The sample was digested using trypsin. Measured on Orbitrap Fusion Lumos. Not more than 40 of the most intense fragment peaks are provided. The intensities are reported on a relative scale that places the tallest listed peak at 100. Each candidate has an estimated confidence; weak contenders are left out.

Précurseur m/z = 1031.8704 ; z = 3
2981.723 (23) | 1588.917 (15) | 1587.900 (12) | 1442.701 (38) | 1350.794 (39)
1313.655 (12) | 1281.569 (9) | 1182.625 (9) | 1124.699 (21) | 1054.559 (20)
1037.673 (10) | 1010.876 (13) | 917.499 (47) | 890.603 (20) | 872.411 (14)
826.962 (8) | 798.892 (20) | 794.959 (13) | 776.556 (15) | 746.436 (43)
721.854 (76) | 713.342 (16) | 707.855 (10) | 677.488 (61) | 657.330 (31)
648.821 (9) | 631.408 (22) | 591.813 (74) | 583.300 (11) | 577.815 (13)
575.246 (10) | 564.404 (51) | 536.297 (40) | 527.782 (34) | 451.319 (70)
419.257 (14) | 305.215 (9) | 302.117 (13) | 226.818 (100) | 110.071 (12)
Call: (+304.21)-NIVDGNHQMEPGM(+15.99)PESFNVLLK(+304.21)
Est. probability: 99%
Calculated monoisotopic mass: 3092.5920 Da | Mass error: -0.9 ppm | Share of listed intensity explained: 79% | Neutral mass: 3092.589 Da | Residues the ladder does not order: I2-V3, G5-N6, P11-G12, P14-E15
Peak labels: 110.071 [immonium H], 302.117 [int. PGM(+15.99)], 305.215 [cleaved tag], 419.257 [b1], 451.319 [y1], 527.782 [b7^2], 564.404 [y2], 575.246 [int. PESFN], 583.300 [b8-NH3^2], 591.813 [b8^2], 631.408 [b3], 648.821 [b9-NH3^2], 657.330 [b9^2], 677.488 [y3], 713.342 [b10-NH3^2], 721.854 [b10^2], 746.436 [b4], 776.556 [y4], 798.892 [b12^2], 872.411 [b13^2], 890.603 [y5], 917.499 [b6], 1037.673 [y6], 1054.559 [b7], 1124.699 [y7], 1182.625 [b8], 1313.655 [b9], 1350.794 [y9], 1442.701 [b10], 1587.900 [y12-CH4SO], 1588.917 [y12-CH4SO M+1]